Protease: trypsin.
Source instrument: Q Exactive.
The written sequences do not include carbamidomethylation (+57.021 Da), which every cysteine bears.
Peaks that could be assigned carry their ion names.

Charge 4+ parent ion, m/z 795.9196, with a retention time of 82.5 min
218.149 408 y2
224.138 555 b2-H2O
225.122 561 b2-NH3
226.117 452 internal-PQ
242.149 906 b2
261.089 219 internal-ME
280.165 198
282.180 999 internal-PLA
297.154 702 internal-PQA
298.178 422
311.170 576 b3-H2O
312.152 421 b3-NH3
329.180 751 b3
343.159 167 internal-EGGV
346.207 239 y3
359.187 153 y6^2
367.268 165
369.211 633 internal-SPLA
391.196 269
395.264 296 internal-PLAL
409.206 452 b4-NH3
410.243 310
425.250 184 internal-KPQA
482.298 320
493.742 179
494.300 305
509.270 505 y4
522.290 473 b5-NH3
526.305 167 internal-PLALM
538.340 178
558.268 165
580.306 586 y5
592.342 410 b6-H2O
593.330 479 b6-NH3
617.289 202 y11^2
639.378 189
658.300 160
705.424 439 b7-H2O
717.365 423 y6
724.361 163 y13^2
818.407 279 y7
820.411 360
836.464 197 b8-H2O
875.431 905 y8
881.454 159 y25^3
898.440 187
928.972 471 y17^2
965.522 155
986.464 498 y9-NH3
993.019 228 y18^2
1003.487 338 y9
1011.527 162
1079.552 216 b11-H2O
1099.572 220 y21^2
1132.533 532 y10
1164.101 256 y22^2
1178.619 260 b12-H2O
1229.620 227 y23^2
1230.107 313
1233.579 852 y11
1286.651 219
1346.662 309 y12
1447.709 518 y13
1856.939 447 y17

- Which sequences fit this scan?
  QLSPLALMEGGVKPQAITLTEQGTHAYQAK
ID confidence: 0.99
Alternative assignments: none close

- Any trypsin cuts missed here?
  No site was missed.

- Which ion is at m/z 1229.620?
  Peak m/z 1229.620 -> y23^2: the last 23 residues (MEGGVKPQAITLTEQGTHAYQAK), charge 2+.

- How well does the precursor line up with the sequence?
  By calculation the m/z is 795.9235, which means an error of -4.9 ppm.

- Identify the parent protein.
  Uncharacterized protein (NITMOv2_1456, A0A0K2GAA6), residues 27 to 56.